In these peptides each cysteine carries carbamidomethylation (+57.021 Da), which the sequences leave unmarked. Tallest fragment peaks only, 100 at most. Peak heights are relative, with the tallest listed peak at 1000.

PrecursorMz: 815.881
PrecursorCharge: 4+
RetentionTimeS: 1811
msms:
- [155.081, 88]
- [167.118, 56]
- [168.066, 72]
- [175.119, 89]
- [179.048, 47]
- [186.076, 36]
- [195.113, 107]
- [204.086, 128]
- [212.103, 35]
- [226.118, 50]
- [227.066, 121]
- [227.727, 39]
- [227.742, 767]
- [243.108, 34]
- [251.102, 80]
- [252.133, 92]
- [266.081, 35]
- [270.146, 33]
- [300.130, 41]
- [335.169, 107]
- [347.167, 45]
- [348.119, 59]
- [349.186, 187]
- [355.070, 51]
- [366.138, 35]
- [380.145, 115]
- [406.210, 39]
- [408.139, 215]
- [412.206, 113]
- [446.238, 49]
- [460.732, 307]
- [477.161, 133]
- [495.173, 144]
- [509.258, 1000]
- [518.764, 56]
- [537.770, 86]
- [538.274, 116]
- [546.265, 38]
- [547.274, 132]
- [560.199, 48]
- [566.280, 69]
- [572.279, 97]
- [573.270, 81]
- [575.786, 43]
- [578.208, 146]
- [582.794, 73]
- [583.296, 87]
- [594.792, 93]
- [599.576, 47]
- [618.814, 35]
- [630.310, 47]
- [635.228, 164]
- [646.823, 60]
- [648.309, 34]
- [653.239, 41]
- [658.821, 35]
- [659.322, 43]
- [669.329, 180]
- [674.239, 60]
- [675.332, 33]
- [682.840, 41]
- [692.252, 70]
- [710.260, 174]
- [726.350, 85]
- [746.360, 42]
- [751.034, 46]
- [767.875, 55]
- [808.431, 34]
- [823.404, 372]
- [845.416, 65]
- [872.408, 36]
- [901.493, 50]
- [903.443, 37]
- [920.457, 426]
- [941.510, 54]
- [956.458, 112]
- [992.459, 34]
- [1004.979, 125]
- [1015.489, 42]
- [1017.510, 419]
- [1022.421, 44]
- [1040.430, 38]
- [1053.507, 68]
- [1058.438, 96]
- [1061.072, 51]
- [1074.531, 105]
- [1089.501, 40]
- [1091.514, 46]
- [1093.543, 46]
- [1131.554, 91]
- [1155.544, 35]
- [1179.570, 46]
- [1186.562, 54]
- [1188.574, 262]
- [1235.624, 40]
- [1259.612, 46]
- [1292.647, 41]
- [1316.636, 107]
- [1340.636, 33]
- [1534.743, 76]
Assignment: [Acetyl]-SDYSTGGPPPGPPPPAGGGGGAAGAGGGPPPGPPGAGDR
Confidence: 99%
Modifications: acetylation on the N-terminus
Formula: C140H206N42O49
Calculated mass: 3259.4919 Da
Explained intensity: 68%
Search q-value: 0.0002
Measured neutral mass: 3259.495 Da
Order not fixed by the main ion series: S1-Y3, T5-G6, P8-G11, P15-A16, G17-A23, P34-A36, G37-D38
Fragment assignments:
y1	175.119
y3	347.167
y6	572.279
y7	669.329
y7^2+	335.169
y8	726.350
y9	823.404
y9^2+	412.206
y10	920.457
y10^2+	460.732
y11	1017.510
y11^2+	509.258
y12	1074.531
y12^2+	537.770
y13	1131.554
y13^2+	566.280
y14	1188.574
y14^2+	594.792
y15	1259.612
y15^2+	630.310
y16	1316.636
y16^2+	658.821
y23^2+	872.408
y25^2+	956.458
y26^2+	1004.979
y27^2+	1053.507
b3	408.139
b4	495.173
b6	653.239
b7	710.260
b11	1058.438
b2-H2O	227.066
b4-H2O	477.161
b5-H2O	578.208
b6-H2O	635.228
b7-H2O	692.252
b11-H2O	1040.430
a3	380.145
internal-GP	155.081
internal-PP-CO	167.118
internal-PP	195.113
internal-GGP	212.103
internal-PAG	226.118
internal-AGGG	243.108
internal-YS	251.102
internal-GPP	252.133
internal-GPPP	349.186
internal-PGPPG	406.210
internal-PPPGP	446.238
y12^2+ isotope	538.274
y16^2+ isotope	659.322

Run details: Digestion was done with trypsin. Method used for fragmentation: HCD.